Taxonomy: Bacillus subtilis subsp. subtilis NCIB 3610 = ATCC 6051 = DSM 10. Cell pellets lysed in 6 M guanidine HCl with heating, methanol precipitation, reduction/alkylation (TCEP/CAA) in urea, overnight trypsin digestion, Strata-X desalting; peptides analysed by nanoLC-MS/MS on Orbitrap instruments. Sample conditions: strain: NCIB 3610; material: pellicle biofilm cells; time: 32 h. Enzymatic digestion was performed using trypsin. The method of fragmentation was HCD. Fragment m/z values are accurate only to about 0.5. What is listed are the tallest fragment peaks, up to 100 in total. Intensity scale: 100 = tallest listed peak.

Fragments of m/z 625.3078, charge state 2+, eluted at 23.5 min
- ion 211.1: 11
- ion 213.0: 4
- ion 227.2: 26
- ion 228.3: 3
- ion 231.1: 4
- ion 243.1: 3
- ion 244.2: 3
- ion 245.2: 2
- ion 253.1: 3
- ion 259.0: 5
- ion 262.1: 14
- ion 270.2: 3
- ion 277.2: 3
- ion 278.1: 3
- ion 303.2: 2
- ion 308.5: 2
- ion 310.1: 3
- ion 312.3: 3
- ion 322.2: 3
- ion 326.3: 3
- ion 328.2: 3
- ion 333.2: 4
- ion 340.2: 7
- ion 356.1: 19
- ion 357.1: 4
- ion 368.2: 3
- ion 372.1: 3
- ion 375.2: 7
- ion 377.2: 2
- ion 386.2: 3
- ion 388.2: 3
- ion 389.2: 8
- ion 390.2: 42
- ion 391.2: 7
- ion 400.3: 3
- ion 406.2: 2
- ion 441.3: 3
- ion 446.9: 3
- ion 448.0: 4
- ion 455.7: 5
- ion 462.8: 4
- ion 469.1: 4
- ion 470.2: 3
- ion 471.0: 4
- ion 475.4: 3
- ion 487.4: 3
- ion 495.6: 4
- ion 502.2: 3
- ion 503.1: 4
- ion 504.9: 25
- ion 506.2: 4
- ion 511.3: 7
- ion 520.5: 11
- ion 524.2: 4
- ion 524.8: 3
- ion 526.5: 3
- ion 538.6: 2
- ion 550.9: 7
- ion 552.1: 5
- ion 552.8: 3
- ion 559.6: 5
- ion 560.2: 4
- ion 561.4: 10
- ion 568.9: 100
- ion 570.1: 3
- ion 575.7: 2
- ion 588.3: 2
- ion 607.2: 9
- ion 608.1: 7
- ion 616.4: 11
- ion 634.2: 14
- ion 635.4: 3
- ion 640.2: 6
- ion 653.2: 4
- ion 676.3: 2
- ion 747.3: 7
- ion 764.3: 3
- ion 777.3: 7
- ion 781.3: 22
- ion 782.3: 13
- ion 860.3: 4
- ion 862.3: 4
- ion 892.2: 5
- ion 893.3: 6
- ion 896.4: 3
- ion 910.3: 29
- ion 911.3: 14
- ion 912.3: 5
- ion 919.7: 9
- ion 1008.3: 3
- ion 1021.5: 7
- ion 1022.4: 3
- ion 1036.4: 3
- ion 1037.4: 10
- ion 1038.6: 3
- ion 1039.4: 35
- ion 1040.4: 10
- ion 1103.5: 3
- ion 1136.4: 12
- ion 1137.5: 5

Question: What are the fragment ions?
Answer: y9(2+) at 568.9; y3 at 390.2; y8 at 1039.4; y7 at 910.3; y6 at 781.3; y7 M+1 at 911.3; y5 at 634.2; y6 M+1 at 782.3; y9 at 1136.4; y8(2+) at 520.5; b2 at 211.1; prec-18(2+) at 616.4; y8 M+1 at 1040.4; b3 at 340.2; y7-17 at 893.3; y9 M+1 at 1137.5; b4 at 469.1; b7 at 860.3; b9 at 1103.5; y6-17 at 764.3; b3-18 at 322.2; y2 at 303.2

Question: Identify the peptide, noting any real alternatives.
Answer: LPEEFEDSRK (prob. 99%)

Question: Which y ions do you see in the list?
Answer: y2, y3, y5, y6, y7, y8 and y9.

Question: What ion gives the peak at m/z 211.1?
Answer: Assignment for m/z 211.1: b2, i.e. the first 2 residues (LP), charge 1+.

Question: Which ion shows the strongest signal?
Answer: That peak, m/z 568.9, is y9(2+): the last 9 residues (PEEFEDSRK), charge 2+.

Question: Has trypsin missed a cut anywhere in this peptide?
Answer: 1, after R9.